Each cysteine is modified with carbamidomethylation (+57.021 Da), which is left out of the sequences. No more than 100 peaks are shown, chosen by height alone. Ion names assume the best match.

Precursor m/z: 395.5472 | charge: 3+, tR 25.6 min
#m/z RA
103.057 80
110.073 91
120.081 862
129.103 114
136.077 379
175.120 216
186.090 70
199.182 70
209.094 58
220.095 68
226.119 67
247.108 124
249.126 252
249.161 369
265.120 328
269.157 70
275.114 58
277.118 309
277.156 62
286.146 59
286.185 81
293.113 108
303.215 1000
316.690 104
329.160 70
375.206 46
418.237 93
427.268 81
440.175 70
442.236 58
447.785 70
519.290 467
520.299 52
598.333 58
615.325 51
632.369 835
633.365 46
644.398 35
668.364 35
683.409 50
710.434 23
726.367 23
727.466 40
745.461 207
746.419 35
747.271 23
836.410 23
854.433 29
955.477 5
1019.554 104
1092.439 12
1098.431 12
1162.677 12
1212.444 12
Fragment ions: 175.120 [y1+ +R]; 303.215 [y2+ +K]; 418.237 [y3+ +D]; 519.290 [y4+ +T]; 632.369 [y5+ +I]; 316.690 [y5++]; 745.461 [y6+ +I]; 277.118 [b2+ +FE]; 440.175 [b3+ +Y]; 286.185 [y2-NH3+]; 1019.554 [y8-H2O+]; 249.126 [a2+]; 249.161 [YI-CO internal]; 265.120 [EY-CO internal]; 277.156 [YI internal]; 293.113 [EY internal]; 120.081 [F immonium]; 136.077 [Y immonium]
Candidate sequences: {"FEYIITDKR": 0.99}
Mods: none
Precursor mass error: -3.3 ppm
Share of listed intensity explained: 76%
Bonds covered: 7 of 8
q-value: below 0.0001
Protein: Enoyl-CoA hydratase, mitochondrial (ECHS1, G1SDD0)
Taxon: Oryctolagus cuniculus
Observed mass: 1183.620 Da
Residues the ladder does not order: F1-E2

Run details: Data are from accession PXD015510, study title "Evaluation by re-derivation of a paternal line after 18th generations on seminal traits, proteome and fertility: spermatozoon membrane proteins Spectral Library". Species of origin: Oryctolagus cuniculus cuniculus. Experimental condition: strain: paternal line R; material: spermatozoa. Protease for the digest: trypsin. The instrument was TripleTOF 5600.